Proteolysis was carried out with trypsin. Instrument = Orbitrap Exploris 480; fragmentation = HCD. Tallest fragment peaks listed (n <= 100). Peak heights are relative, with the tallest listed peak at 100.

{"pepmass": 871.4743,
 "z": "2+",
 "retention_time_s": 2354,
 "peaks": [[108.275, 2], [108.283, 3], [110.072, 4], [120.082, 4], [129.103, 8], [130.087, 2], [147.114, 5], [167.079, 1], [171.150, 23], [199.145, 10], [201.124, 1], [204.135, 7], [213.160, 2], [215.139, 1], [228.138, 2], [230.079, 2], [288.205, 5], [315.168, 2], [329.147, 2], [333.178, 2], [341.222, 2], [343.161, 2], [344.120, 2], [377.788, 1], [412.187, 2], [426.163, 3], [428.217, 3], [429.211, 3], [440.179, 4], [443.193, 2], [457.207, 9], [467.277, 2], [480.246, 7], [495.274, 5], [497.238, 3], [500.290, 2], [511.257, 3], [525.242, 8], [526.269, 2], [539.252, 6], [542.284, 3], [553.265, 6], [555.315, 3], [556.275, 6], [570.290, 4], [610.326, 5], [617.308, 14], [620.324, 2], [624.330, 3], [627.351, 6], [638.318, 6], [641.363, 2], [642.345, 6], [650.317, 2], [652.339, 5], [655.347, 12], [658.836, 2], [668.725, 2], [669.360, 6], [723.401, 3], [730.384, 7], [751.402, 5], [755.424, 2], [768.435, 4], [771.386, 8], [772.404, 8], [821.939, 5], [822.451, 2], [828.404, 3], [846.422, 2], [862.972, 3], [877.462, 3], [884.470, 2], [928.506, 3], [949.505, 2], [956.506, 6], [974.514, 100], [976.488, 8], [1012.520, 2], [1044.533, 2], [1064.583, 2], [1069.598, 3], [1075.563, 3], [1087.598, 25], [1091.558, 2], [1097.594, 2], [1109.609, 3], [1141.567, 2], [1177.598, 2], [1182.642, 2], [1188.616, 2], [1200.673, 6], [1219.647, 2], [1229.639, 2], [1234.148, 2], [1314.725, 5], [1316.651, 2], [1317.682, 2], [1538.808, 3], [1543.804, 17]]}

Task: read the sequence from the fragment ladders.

From precursor m/z 871.4743 and charge 2+, the neutral mass comes to 1740.934 Da.

y series, read from the C-terminus, starting from water plus a proton (19.018):
y1 147.114: +128.096 = K
y2 204.135: +57.021 = G
y3 333.178: +129.043 = E
y4 480.246: +147.068 = F
y5 617.308: +137.062 = H
y6 730.384: +113.076 = L/I
y7 877.462: +147.078 = F
y8 974.514: +97.052 = P
y9 1087.598: +113.084 = L/I
y10 1200.673: +113.075 = L/I
y11 1314.725: +114.052 = N
y 1543.804: +229.079 = a gap that may be D + N (this step gives no order)
What remains between the final y ion and the whole peptide (MH+)? 198.14 = a mass that would fit V + V

b series, N-terminal residue first, counted from a proton (1.007):
b2 199.145: +198.138 = a mass that would fit V + V
b 428.217: +229.072 = a gap that may be D + N (this step gives no order)
b 655.347: +227.130 = a gap that may be A + R, or L/I + N, or Q + V (this step gives no order)
b 768.435: +113.088 = L/I
b 1538.808: +770.373 = a gap (residues unknown)
Last b -> MH+ - H2O (whole peptide): 185.12 = a gap that may be G + K (this step gives no order)

Reading, N- to C-terminus: <198.138><229.072>NLLPFLHFEGK (unresolved stretches are given as masses). Mass does not tell L from I, so L stands for either.

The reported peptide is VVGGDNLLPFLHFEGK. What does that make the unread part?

- VV: calculated 198.137, observed 198.138
- GGD: calculated 229.070, observed 229.072
Total: 1740.920 Da calculated, 1740.934 Da from the precursor.

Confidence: confident
Explained peaks: Imm-H (110.072), Imm-F (120.082), y1-H2O (129.103), y1-NH3 (130.087), y1 (147.114), a2 (171.150), b2 (199.145), y2 (204.135), DN internal (230.079), y3-H2O (315.168), VGGD internal (329.147), y3 (333.178), NLL internal (341.222), DNL internal (343.161), GGDN internal (344.120), b5 (428.217), y4 (480.246), PFLH internal (495.274), y5 (617.308), a7 (627.351), b7-NH3 (638.318), PFLHF internal (642.345), b7 (655.347), y6 (730.384), b8-NH3 (751.402), b8 (768.435), PFLHFE internal (771.386), y14²⁺ (772.404), y15²⁺ (821.939), y7 (877.462), y8-H2O (956.506), y8 (974.514), y9-H2O (1069.598), y9 (1087.598), y10 (1200.673), y11 (1314.725), b14 (1538.808), y14 (1543.804)